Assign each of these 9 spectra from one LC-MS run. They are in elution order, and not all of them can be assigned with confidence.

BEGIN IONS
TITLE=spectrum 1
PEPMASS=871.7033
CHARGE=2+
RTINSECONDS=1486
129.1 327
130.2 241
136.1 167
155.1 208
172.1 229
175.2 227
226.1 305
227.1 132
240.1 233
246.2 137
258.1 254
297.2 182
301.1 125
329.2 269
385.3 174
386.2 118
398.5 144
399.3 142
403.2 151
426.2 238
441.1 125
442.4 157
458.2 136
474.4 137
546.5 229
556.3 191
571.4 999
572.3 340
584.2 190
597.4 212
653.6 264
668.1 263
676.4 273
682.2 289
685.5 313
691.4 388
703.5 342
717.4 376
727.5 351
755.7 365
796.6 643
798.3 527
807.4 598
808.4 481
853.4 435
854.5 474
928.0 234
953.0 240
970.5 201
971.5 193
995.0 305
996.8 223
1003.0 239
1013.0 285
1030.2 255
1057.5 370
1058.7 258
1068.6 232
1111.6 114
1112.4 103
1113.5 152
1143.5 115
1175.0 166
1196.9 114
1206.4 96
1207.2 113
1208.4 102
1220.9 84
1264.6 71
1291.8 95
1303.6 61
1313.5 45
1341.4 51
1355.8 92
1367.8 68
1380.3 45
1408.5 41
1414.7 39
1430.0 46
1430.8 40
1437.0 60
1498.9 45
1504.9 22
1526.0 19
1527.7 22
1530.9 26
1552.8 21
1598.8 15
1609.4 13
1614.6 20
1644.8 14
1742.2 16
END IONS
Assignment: no confident match

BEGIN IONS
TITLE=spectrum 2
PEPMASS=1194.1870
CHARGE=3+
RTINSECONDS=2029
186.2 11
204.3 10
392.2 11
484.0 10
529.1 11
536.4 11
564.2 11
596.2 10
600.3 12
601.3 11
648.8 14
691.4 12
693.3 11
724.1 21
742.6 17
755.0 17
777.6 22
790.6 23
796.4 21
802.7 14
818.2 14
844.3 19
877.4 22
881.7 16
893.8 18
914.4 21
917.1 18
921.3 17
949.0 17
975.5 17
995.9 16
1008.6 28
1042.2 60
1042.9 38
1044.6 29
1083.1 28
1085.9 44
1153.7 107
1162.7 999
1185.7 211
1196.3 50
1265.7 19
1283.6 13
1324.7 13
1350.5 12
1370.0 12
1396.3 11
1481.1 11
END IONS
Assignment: no confident match

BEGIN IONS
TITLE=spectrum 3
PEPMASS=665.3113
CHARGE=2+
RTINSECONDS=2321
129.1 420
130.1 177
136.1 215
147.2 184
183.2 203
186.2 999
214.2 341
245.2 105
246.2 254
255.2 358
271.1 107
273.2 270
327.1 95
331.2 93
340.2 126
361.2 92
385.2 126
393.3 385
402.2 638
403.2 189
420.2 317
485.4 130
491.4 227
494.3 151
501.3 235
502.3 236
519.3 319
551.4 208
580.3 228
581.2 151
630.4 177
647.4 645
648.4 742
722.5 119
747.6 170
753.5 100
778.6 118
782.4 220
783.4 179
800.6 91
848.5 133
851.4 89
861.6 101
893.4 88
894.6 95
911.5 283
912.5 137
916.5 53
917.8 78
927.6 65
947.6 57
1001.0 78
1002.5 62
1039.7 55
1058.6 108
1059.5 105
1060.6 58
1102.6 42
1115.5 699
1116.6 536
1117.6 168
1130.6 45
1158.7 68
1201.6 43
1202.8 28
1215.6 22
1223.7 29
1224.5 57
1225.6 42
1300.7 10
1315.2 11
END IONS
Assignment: NVGFESDTGGAFK with an M+1 precursor (prob. 0.90)
Assigned peaks: 129.1 -> y1-H2O; 147.2 -> y1; 186.2 -> a2; 214.2 -> b2; 271.1 -> b3; 519.3 -> a5; 580.3 -> y6; 782.4 -> y8; 911.5 -> y9; 912.5 -> y9 isotope; 947.6 -> b10-NH3; 1058.6 -> y10; 1115.5 -> y11; 1116.6 -> y11 isotope

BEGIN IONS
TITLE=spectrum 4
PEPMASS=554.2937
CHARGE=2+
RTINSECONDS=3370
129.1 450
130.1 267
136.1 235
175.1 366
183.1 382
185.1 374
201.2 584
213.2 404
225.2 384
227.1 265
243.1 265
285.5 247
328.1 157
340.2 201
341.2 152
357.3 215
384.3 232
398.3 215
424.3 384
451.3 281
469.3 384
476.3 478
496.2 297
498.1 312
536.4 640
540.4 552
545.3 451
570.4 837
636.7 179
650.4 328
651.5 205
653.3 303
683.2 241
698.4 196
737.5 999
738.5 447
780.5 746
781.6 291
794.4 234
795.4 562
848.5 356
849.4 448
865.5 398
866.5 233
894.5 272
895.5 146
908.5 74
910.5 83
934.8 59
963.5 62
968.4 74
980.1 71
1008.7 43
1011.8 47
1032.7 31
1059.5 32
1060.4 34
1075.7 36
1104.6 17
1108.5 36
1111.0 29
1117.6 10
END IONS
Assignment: (+42.01)-SLQSAQYLR (prob. 0.85) or none of these (prob. 0.15)
Assigned peaks: 136.1 -> Imm-Y; 175.1 -> y1; 225.2 -> b2-H2O; 243.1 -> b2; 451.3 -> y3; 545.3 -> precursor-H2O²⁺; 650.4 -> y5; 737.5 -> y6; 738.5 -> y6 isotope; 865.5 -> y7; 866.5 -> y7 isotope

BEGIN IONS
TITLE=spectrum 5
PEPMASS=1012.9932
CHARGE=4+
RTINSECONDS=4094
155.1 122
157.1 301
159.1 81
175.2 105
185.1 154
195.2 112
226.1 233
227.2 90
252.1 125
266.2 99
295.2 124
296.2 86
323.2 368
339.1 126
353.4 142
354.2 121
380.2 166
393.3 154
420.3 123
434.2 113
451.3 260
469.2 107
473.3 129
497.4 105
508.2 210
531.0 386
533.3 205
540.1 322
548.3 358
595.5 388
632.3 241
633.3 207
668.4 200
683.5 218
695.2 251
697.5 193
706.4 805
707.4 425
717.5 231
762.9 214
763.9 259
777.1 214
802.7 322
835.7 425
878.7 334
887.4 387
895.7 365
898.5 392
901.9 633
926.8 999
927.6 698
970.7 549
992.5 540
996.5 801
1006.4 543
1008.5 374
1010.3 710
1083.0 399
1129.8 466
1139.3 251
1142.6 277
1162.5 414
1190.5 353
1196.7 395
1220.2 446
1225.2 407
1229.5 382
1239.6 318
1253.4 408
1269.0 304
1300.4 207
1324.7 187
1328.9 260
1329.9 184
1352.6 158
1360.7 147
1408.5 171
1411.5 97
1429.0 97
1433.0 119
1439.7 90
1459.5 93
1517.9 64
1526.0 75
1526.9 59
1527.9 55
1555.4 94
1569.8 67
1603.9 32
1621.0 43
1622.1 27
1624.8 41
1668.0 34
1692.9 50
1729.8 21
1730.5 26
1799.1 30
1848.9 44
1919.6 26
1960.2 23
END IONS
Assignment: unidentified

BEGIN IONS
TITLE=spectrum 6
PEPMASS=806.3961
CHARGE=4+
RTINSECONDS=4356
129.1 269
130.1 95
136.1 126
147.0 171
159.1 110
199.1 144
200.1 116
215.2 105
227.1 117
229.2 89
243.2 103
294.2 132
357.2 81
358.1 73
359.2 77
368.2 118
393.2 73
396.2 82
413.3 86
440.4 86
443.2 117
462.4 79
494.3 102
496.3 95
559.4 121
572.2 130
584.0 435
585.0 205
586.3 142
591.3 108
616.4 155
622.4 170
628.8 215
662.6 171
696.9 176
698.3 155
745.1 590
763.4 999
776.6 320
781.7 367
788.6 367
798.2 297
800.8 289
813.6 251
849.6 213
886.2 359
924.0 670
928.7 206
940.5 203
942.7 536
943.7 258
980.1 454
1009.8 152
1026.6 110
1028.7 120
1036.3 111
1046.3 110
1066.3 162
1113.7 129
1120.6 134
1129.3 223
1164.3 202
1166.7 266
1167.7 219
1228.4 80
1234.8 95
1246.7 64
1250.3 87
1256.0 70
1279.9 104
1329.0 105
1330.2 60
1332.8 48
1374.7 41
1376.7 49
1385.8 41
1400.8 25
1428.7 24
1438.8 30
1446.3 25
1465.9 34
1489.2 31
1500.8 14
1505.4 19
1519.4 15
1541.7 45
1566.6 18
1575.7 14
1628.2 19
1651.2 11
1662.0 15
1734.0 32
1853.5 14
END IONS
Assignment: none found

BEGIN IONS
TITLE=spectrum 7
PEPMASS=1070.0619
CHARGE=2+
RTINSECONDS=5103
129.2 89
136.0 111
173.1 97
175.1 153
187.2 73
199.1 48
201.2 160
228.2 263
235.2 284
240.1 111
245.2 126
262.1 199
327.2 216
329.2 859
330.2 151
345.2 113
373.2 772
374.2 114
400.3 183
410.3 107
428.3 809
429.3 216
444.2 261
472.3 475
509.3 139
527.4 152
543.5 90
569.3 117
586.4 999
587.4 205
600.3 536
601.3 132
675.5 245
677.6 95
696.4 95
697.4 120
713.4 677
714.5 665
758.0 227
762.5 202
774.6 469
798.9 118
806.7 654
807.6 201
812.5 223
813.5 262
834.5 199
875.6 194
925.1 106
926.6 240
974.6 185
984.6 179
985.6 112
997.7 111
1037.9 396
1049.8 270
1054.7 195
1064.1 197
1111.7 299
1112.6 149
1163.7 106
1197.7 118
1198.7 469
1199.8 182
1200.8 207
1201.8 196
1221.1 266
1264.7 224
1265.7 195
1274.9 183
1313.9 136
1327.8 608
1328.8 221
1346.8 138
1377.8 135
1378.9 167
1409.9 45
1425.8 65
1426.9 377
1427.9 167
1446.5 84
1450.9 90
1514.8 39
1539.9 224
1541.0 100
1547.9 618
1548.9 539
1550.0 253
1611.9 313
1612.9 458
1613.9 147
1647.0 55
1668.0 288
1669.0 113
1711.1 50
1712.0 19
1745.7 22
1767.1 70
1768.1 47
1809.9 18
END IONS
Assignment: TVQVVPHITDAIQEWVM(+15.99)R with an M+1 precursor (prob. 0.80) or none of these (prob. 0.20)
Assigned peaks: 173.1 -> a2; 175.1 -> y1; 201.2 -> b2; 329.2 -> b3; 400.3 -> a4; 410.3 -> b4-H2O; 428.3 -> b4; 429.3 -> b4 isotope; 509.3 -> b5-H2O; 527.4 -> b5; 806.7 -> y13²⁺; 1163.7 -> y9; 1264.7 -> y10; 1265.7 -> y10 isotope; 1274.9 -> b12; 1377.8 -> y11; 1611.9 -> y13; 1711.1 -> y14; 1712.0 -> y14 isotope; 1809.9 -> y15

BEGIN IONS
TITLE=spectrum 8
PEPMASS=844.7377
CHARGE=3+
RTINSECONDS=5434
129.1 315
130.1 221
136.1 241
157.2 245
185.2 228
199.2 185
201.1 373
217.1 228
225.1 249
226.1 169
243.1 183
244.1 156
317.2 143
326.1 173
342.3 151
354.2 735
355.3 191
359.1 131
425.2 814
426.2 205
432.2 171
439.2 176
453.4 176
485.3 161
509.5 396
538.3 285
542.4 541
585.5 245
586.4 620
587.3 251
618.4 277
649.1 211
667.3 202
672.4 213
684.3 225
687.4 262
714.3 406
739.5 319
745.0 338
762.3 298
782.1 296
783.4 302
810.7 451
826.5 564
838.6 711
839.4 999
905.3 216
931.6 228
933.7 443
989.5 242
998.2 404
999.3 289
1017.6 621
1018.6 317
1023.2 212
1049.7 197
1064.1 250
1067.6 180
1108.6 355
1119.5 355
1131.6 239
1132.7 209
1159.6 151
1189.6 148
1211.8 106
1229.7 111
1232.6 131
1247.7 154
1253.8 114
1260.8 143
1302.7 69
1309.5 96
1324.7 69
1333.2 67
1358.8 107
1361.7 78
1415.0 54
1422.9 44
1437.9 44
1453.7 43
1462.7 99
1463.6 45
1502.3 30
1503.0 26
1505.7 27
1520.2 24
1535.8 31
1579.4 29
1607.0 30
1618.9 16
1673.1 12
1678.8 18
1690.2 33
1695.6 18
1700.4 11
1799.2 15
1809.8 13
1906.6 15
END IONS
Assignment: (-17.03)-QLEALENDNFQDDPHAGLPQLGK (prob. 0.99)
Assigned peaks: 129.1 -> y1-H2O; 225.1 -> b2; 317.2 -> y3; 326.1 -> a3; 354.2 -> b3; 355.3 -> b3 isotope; 425.2 -> b4; 426.2 -> b4 isotope; 509.5 -> y10²⁺; 538.3 -> b5; 542.4 -> y5; 667.3 -> b6; 762.3 -> y14²⁺; 783.4 -> y8; 838.6 -> precursor-H2O³⁺; 933.7 -> y17²⁺; 998.2 -> y18²⁺; 1017.6 -> y10; 1018.6 -> y10 isotope; 1108.6 -> b20²⁺; 1247.7 -> y12; 1505.7 -> y14-NH3

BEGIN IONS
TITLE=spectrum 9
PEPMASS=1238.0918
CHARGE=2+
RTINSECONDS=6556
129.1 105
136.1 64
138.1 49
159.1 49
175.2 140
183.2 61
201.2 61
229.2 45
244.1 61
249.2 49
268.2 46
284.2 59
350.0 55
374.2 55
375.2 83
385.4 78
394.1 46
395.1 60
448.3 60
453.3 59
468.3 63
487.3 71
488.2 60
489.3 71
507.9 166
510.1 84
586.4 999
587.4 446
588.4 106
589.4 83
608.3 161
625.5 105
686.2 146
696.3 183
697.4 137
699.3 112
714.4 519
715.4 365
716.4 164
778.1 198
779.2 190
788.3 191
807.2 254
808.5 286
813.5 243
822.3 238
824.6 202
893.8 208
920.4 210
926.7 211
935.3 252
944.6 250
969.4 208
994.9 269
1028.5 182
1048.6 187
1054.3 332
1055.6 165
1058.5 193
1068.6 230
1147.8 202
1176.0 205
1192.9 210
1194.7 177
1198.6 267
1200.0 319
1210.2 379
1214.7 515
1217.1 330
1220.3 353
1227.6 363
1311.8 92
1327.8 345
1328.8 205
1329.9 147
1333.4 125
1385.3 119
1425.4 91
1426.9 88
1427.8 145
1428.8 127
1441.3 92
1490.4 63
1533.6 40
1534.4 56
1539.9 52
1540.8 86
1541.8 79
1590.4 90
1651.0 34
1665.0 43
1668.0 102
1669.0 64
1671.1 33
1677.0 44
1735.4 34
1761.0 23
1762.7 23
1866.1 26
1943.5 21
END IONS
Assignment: no peptide assigned

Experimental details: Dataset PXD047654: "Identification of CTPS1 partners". Species: Homo sapiens. Sample conditions: strain: HEK293T; material: cells; extract: GFP-Trap immunoprecipitate, on-bead tryptic digest. Peptides were generated by digestion with trypsin. The spectra come from Orbitrap Fusion, and fragmentation was by HCD. MS2 resolution: low (0.5 m/z tolerance).